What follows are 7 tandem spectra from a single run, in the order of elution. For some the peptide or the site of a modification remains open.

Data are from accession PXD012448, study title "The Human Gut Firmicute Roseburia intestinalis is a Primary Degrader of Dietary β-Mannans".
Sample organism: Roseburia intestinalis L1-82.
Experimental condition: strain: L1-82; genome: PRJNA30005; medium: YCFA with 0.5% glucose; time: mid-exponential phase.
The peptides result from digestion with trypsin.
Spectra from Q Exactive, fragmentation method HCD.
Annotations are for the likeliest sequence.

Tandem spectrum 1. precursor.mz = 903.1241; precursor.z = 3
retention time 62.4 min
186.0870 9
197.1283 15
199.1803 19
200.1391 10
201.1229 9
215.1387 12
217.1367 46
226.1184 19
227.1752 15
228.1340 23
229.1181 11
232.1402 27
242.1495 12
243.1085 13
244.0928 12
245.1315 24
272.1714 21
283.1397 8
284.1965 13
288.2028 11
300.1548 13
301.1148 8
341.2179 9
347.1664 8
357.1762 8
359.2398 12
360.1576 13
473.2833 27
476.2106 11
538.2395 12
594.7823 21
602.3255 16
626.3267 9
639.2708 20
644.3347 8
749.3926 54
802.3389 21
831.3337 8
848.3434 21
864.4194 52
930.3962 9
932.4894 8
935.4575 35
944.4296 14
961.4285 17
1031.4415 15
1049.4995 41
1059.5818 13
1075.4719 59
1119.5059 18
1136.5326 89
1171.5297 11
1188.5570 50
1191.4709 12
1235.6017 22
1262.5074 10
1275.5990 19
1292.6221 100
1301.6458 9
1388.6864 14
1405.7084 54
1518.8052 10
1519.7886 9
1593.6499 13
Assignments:
m/z 288.2028: y2
m/z 359.2398: y3
m/z 473.2833: y4
m/z 602.3255: y5
m/z 749.3926: y6
m/z 864.4194: y7
m/z 935.4575: y8
m/z 1049.4995: y9
m/z 1136.5326: y10
m/z 1235.6017: y11
m/z 1292.6221: y12
m/z 1405.7084: y13
m/z 245.1315: b2
m/z 360.1576: b3
m/z 848.3434: b8
m/z 961.4285: b9
m/z 1075.4719: b10
m/z 1188.5570: b11
m/z 1301.6458: b12
m/z 1119.5059: y10-NH3
m/z 1275.5990: y12-NH3
m/z 1388.6864: y13-NH3
m/z 1171.5297: b11-NH3
m/z 217.1367: a2
m/z 186.0870: internal QG
m/z 199.1803: internal II-CO
m/z 200.1391: internal LN-CO
m/z 201.1229: internal ID-CO
m/z 227.1752: internal II
m/z 228.1340: internal LN
m/z 229.1181: internal ID
m/z 244.0928: internal DQ
m/z 284.1965: internal IIG
m/z 301.1148: internal DQG
m/z 341.2179: internal LNI
m/z 357.1762: internal IDQ
Suggested sequence: MIDQGSSELNIIIGVSNADFENAIR as its M+1 isotope
Probability: 99%
Modifications: none
Theoretical neutral mass: 2705.3330 Da

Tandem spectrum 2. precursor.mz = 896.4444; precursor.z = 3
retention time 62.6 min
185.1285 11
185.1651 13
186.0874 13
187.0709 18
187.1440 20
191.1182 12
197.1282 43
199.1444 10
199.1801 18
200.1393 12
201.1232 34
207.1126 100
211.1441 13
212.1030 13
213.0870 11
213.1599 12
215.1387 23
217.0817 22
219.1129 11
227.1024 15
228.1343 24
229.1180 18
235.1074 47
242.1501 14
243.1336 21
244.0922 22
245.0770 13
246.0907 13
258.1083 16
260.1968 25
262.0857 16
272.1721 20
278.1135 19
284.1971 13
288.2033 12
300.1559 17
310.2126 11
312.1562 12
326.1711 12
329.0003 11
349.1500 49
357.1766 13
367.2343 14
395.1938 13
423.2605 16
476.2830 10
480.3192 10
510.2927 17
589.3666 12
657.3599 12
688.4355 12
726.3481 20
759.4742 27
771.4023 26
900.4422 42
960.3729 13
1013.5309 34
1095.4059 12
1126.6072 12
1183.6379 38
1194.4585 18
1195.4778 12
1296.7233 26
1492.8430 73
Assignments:
m/z 260.1968: y2
m/z 423.2605: y3
m/z 510.2927: y4
m/z 657.3599: y5
m/z 771.4023: y6
m/z 900.4422: y7
m/z 1013.5309: y8
m/z 1126.6072: y9
m/z 1183.6379: y10
m/z 1296.7233: y11
m/z 1492.8430: y13
m/z 235.1074: b2
m/z 349.1500: b3
m/z 1095.4059: b9
m/z 207.1126: a2
m/z 185.1651: internal VL-CO
m/z 197.1282: internal VP
m/z 213.1599: internal VL
m/z 215.1387: internal IE-CO
m/z 243.1336: internal IE
m/z 244.0922: internal EN
m/z 246.0907: internal NM
m/z 278.1135: internal YN
m/z 284.1971: internal LGL
m/z 310.2126: internal PVL
m/z 357.1766: internal IEN
m/z 367.2343: internal PVLG
m/z 480.3192: internal PVLGL
Suggested sequence: AYNMAEM[Oxidation]MHVPVLGLIENFSYLK as its M+1 isotope
Probability: 50%
Other contenders: AYNMAEMM[Oxidation]HVPVLGLIENFSYLK as its M+1 isotope (confidence 35%); AYNM[Oxidation]AEMMHVPVLGLIENFSYLK as its M+1 isotope (confidence 15%)
Organism: Roseburia intestinalis

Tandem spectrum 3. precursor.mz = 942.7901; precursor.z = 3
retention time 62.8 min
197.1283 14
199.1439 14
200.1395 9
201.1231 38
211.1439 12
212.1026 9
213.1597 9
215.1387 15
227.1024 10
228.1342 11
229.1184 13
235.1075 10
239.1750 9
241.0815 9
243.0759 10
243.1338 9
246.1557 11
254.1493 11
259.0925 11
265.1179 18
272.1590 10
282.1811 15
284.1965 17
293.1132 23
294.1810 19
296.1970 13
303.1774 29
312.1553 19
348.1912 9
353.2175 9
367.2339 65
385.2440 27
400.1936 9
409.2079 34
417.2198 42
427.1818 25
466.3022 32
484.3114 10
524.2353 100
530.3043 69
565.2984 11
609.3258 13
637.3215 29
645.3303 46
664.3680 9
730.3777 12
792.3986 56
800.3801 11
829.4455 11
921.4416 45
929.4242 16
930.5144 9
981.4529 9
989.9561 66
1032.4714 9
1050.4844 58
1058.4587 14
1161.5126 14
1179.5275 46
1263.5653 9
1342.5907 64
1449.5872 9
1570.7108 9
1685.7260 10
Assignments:
m/z 246.1557: y2
m/z 303.1774: y3
m/z 417.2198: y4
m/z 530.3043: y5
m/z 645.3303: y6
m/z 792.3986: y7
m/z 921.4416: y8
m/z 1050.4844: y9
m/z 1179.5275: y10
m/z 1342.5907: y11
m/z 1570.7108: y13
m/z 1685.7260: y14
m/z 989.9561: y17(2+)
m/z 284.1965: b3
m/z 385.2440: b4
m/z 484.3114: b5
m/z 400.1936: y4-NH3
m/z 1032.4714: y9-H2O
m/z 1161.5126: y10-H2O
m/z 367.2339: b4-H2O
m/z 466.3022: b5-H2O
m/z 829.4455: b8-H2O
m/z 197.1283: internal PV
m/z 200.1395: internal LN-CO
m/z 201.1231: internal VT
m/z 213.1597: internal LV
m/z 227.1024: internal EP
m/z 228.1342: internal LN
m/z 229.1184: internal DI
m/z 235.1075: internal FS
m/z 241.0815: internal EE-H2O
m/z 259.0925: internal EE
m/z 265.1179: internal YE-CO
m/z 293.1132: internal YE
m/z 294.1810: internal PPV
m/z 312.1553: internal PVD
m/z 348.1912: internal TVF
m/z 409.2079: internal PPVD
m/z 427.1818: internal PVDD
m/z 524.2353: internal PPVDD
m/z 637.3215: internal PPVDDI
Suggested sequence: ALVTVFSEPPVDDIYEEEFDLNGAR as its M+1 isotope
Probability: 99%
Modifications: none
Theoretical neutral mass: 2824.3443 Da

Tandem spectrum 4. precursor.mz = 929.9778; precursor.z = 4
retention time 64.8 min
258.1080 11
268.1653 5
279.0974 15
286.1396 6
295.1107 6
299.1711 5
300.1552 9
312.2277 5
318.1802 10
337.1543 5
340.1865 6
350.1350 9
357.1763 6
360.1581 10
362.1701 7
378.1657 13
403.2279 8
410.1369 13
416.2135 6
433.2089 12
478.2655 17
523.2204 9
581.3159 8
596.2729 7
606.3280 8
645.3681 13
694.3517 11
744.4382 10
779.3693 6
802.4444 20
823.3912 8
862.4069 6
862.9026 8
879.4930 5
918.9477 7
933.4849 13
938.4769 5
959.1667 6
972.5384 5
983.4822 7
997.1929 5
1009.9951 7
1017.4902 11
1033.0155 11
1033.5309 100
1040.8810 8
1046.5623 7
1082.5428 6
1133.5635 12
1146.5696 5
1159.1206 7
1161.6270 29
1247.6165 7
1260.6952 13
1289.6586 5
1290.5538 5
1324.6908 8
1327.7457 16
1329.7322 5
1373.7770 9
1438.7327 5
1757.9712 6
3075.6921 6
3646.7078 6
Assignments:
m/z 403.2279: y3
m/z 694.3517: y6
m/z 823.3912: y7
m/z 1033.5309: y9
m/z 1161.6270: y10
m/z 581.3159: y10(2+)
m/z 1260.6952: y11
m/z 1373.7770: y12
m/z 1757.9712: y16
m/z 879.4930: y16(2+)
m/z 959.1667: y26(3+)
m/z 318.1802: b3
m/z 433.2089: b4
m/z 596.2729: b5
m/z 286.1396: internal GDI
m/z 299.1711: internal IAN
m/z 300.1552: internal DIA
m/z 312.2277: internal VLV
m/z 340.1865: internal PIE
m/z 360.1581: internal MID
m/z 362.1701: internal FVD
m/z 378.1657: internal VDY
m/z 410.1369: internal DYM
m/z 523.2204: internal DYMI
Suggested sequence: AFVDYMIDIANEQGKFN[Deamidated]GDIVLVKPIEFGSLDR as its M+2 isotope
Probability: 65%
Other contenders: AFVDYMIDIAN[Deamidated]EQGKFNGDIVLVKPIEFGSLDR as its M+2 isotope (confidence 15%); AFVDYMIDIANEQGKFNGDIVLVKPIEFGSLDR as its M+3 isotope (confidence 5%)

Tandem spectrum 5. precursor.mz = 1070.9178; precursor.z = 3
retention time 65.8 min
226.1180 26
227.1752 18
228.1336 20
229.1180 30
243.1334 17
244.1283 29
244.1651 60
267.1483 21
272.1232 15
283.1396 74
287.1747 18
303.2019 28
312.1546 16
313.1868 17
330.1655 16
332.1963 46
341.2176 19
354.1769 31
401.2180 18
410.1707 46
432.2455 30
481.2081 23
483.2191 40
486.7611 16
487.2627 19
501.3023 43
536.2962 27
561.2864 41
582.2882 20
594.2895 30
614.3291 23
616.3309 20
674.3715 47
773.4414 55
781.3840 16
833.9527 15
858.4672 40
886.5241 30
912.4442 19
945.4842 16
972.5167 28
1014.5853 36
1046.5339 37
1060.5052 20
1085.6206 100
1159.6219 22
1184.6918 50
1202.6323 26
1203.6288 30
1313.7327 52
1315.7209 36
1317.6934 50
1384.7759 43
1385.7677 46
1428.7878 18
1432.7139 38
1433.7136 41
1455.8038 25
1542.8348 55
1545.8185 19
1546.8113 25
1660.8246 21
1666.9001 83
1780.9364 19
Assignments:
m/z 303.2019: y3
m/z 432.2455: y4
m/z 561.2864: y5
m/z 674.3715: y6
m/z 773.4414: y7
m/z 886.5241: y8
m/z 1014.5853: y9
m/z 1085.6206: y10
m/z 1184.6918: y11
m/z 1313.7327: y12
m/z 1384.7759: y13
m/z 1455.8038: y14
m/z 1666.9001: y16
m/z 833.9527: y16(2+)
m/z 1780.9364: y17
m/z 330.1655: b3
m/z 858.4672: b8
m/z 972.5167: b9
m/z 486.7611: b9(2+)
m/z 536.2962: b10(2+)
m/z 1202.6323: b11
m/z 1315.7209: b12
m/z 1428.7878: b13
m/z 1542.8348: b14
m/z 312.1546: b3-H2O
m/z 227.1752: internal LL
m/z 228.1336: internal LN
m/z 229.1180: internal EV
m/z 243.1334: internal IE
m/z 244.1283: internal DK
m/z 272.1232: internal AAE
m/z 283.1396: internal PNA
m/z 313.1868: internal VNV
m/z 341.2176: internal LLN
m/z 354.1769: internal PNAA
m/z 401.2180: internal PFGV
m/z 483.2191: internal PNAAE
m/z 582.2882: internal PNAAEV
m/z 614.3291: internal PFGVNV
m/z 487.2627: b9(2+) 13C
m/z 1203.6288: b11 13C
m/z 1385.7677: y13 13C
Suggested sequence: LTDKPFGVNVMLLNPNAAEVAQIVIEEGVK as its M+2 isotope
Probability: 98%
Modifications: none
Theoretical neutral mass: 3207.7213 Da
Organism: Roseburia intestinalis

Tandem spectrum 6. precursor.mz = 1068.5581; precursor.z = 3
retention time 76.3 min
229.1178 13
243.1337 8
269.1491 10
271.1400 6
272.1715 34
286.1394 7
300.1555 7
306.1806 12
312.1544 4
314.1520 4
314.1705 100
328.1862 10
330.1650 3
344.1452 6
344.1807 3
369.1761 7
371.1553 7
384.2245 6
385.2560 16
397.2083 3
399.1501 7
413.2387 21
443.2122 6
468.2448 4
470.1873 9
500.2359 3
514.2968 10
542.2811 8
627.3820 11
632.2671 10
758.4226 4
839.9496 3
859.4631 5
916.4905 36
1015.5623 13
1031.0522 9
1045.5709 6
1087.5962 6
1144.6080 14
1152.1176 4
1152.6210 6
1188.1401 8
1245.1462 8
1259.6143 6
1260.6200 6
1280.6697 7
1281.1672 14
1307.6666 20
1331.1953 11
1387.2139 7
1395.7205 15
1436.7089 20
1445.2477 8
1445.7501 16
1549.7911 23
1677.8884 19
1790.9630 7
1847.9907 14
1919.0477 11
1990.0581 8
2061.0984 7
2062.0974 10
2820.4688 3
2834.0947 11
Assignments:
m/z 272.1715: y2
m/z 385.2560: y3
m/z 514.2968: y4
m/z 627.3820: y5
m/z 758.4226: y6
m/z 859.4631: y7
m/z 916.4905: y8
m/z 1015.5623: y9
m/z 1144.6080: y10
m/z 1307.6666: y11
m/z 1436.7089: y12
m/z 1549.7911: y13
m/z 1677.8884: y14
m/z 1790.9630: y15
m/z 1847.9907: y16
m/z 1990.0581: y18
m/z 2061.0984: y19
m/z 1031.0522: y19(2+)
m/z 1087.5962: y20(2+)
m/z 1152.1176: y21(2+)
m/z 1245.1462: y23(2+)
m/z 1280.6697: y24(2+)
m/z 1331.1953: y25(2+)
m/z 1395.7205: y26(2+)
m/z 1445.2477: y27(2+)
m/z 314.1705: b3
m/z 413.2387: b4
m/z 542.2811: b5
m/z 229.1178: internal VE
m/z 243.1337: internal EI
m/z 271.1400: internal AAAG
m/z 286.1394: internal EVG
m/z 312.1544: internal VET-H2O
m/z 328.1862: internal VVE
m/z 330.1650: internal VET
m/z 1152.6210: y21(2+) 13C
m/z 1281.1672: y24(2+) 13C
m/z 1445.7501: y27(2+) 13C
m/z 2062.0974: y19 13C
Suggested sequence: DVVVETADAEIAAAGIKLEYEVGTMIEIPR as its M+1 isotope
Probability: 99%
Modifications: none
Theoretical neutral mass: 3201.6479 Da
Organism: Roseburia intestinalis

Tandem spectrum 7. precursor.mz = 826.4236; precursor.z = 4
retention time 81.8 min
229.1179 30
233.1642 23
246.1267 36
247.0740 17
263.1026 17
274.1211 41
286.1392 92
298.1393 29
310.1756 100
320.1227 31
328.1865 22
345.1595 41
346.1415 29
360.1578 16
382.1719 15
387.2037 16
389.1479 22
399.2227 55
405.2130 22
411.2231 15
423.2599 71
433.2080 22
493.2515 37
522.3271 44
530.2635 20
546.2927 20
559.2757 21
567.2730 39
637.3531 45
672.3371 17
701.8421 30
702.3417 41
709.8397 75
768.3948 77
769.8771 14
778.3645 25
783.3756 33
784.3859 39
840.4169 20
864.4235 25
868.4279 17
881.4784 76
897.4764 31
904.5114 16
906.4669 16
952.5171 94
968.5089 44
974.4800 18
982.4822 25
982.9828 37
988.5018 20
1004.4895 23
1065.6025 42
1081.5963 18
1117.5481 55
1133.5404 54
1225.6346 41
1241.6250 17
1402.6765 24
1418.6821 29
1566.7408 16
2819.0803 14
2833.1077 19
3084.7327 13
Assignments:
m/z 310.1756: y2
m/z 423.2599: y3
m/z 522.3271: y4
m/z 637.3531: y5
m/z 768.3948: y6
m/z 881.4784: y7
m/z 952.5171: y8
m/z 1065.6025: y9
m/z 1225.6346: y10
m/z 493.2515: b5
m/z 1004.4895: b10
m/z 1133.5404: b11
m/z 567.2730: b11(2+)
m/z 1418.6821: b14
m/z 709.8397: b14(2+)
m/z 783.3756: b15(2+)
m/z 868.4279: b17(2+)
m/z 982.4822: b19(2+)
m/z 229.1179: internal LD
m/z 246.1267: internal IC[Carbamidomethyl]-CO
m/z 247.0740: internal MD
m/z 263.1026: internal DF
m/z 274.1211: internal IC[Carbamidomethyl]
m/z 286.1392: internal LGD
m/z 320.1227: internal GDF
m/z 328.1865: internal DVL
m/z 345.1595: internal C[Carbamidomethyl]LA
m/z 346.1415: internal MDV
m/z 360.1578: internal IMD
m/z 387.2037: internal IC[Carbamidomethyl]L
m/z 389.1479: internal DIC[Carbamidomethyl]
m/z 399.2227: internal IGLD
m/z 433.2080: internal LGDF
m/z 982.9828: b19(2+) 13C
Suggested sequence: LGANHPM[Oxidation]GPLELGDFIGLDIC[Carbamidomethyl]LAIMDVLYK as its M+1 isotope
Probability: 95%
Modifications: oxidation on M7 and carbamidomethylation on C21
Theoretical neutral mass: 3300.6597 Da